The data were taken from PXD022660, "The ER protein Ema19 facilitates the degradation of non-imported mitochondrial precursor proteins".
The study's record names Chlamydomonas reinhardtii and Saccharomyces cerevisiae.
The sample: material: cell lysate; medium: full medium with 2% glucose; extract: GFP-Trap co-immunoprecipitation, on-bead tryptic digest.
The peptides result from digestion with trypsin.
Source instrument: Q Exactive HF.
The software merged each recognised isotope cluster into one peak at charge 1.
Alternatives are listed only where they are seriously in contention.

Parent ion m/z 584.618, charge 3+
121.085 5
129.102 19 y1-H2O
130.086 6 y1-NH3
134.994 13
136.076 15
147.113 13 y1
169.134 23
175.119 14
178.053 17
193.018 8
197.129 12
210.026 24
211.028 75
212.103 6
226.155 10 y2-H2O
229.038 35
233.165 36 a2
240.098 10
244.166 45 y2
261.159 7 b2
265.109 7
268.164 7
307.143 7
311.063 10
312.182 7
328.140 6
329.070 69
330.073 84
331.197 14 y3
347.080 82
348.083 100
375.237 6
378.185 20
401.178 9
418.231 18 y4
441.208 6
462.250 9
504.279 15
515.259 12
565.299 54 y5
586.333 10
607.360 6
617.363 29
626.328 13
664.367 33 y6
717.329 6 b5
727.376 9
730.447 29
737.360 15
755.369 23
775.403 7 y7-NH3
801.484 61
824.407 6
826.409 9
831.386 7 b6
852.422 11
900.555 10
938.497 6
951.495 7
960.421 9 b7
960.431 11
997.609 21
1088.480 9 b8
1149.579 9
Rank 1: FLW(kyn)HENEQVFSSPK (85%)
Molecular formula: C81H114N20O24
Matched intensity: 23%